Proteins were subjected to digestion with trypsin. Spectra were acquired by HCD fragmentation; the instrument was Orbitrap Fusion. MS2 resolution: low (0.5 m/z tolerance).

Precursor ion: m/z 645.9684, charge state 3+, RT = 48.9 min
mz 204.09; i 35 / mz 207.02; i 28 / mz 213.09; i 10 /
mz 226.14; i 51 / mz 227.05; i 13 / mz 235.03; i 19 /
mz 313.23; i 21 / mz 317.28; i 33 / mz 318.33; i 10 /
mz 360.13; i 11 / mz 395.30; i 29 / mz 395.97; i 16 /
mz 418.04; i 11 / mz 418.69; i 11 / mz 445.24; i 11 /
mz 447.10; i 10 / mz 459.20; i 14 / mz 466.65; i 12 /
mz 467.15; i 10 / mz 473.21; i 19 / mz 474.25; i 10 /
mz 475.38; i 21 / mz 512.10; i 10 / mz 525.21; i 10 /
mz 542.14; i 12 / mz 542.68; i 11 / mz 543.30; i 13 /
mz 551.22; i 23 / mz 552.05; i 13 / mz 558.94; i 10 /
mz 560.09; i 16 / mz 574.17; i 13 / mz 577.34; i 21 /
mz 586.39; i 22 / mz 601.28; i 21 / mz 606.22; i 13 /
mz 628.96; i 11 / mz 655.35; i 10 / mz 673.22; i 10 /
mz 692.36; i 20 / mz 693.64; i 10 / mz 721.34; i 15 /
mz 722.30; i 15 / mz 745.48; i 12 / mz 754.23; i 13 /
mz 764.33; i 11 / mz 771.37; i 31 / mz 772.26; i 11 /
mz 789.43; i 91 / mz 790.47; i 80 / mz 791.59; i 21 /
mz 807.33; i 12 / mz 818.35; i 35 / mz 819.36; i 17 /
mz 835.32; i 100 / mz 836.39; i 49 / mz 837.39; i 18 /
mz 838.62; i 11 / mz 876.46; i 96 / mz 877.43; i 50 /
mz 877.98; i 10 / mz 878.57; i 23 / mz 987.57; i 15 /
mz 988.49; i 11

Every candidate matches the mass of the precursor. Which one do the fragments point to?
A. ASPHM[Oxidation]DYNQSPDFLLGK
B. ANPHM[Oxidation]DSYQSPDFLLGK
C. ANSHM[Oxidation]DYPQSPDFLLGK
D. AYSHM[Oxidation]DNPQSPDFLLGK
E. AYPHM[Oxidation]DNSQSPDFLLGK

Answer: D

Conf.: 99%
Ions assigned:
mz,ion
204.09,y2
235.03,b2
317.28,y3
395.30,y7^2+
459.20,b4
466.65,b8^2+
551.22,y10^2+
574.17,b10^2+
577.34,y5
606.22,b5
692.36,y6
771.37,y7-H2O
772.26,y7-H2O isotope
789.43,y7
835.32,b7
836.39,b7 isotope
876.46,y8
877.43,y8 isotope